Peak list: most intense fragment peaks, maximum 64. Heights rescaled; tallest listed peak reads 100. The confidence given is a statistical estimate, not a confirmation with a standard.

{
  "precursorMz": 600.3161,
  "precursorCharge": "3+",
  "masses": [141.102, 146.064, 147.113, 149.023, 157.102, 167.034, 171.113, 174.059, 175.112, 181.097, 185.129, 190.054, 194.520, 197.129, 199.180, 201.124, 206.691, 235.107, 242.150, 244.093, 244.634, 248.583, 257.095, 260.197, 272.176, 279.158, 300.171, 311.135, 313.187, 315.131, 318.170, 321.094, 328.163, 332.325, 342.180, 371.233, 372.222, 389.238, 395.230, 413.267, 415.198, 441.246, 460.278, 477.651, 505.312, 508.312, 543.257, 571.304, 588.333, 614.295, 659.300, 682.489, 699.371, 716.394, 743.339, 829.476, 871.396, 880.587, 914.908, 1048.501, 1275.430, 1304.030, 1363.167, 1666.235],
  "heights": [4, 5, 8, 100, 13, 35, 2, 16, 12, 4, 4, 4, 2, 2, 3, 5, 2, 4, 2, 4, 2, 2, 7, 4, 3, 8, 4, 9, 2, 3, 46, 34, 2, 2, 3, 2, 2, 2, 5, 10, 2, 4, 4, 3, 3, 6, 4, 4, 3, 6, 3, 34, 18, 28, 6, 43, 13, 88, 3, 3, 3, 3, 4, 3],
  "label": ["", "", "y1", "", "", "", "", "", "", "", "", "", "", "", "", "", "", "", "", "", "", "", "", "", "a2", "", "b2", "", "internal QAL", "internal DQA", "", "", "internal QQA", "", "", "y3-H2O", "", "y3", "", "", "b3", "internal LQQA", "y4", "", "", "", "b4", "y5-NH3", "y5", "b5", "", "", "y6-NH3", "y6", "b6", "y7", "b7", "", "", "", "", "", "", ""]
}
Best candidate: LWDQAEQVLQQALEK
Chance of being right: 0.95
PTMs: none
Chemical formula: C80H127N21O26
Cleavages seen: 12 of 14
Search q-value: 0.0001
Taxon: Mus musculus
Observed mass: 1797.926 Da

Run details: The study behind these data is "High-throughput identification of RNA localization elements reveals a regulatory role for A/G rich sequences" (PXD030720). The sample was sourced from Mus musculus. Sample conditions: material: RNA pull-down eluate from differentiated neuronal cell lysate; extract: desthiobiotinylated RNA affinity purification. The sample was digested using trypsin. Instrument for these spectra: Q Exactive HF. The software merged each recognised isotope cluster into one peak at charge 1.